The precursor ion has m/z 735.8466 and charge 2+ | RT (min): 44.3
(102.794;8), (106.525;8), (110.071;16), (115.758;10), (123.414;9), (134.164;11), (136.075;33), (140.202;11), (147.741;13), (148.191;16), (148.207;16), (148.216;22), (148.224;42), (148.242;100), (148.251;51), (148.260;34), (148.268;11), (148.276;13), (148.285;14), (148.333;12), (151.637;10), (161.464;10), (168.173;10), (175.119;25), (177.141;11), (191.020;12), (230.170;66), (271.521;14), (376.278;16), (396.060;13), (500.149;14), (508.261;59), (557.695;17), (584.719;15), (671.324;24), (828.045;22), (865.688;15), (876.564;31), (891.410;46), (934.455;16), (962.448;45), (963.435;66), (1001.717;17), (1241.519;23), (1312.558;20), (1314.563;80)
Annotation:
imm Y 136.075
y1 175.119
tag ion 230.170
b2 508.261
b3 671.324
b5 891.410
a6 934.455
b6 962.448
y8 963.435
Candidates: {"[+229.1629]-YDYYGAYGNR": "99%"}
Precursor mass error: +0.6 ppm; Share of listed intensity explained: 33%; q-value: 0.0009; Source protein: Sarcosine dehydrogenase (SARDH, A0ABI7VTS0); Residues: 592-601; Organism: Felis catus; Precursor neutral mass: 1469.679 Da; Order taken from the database: Y1-D2, Y4-G5, Y7-N9

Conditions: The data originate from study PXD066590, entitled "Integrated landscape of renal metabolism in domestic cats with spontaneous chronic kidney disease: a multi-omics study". Sample organism: Felis catus. Recorded for this sample: material: kidney medulla. Digestion of the proteins employed trypsin. Analysis was carried out on Orbitrap Fusion Lumos.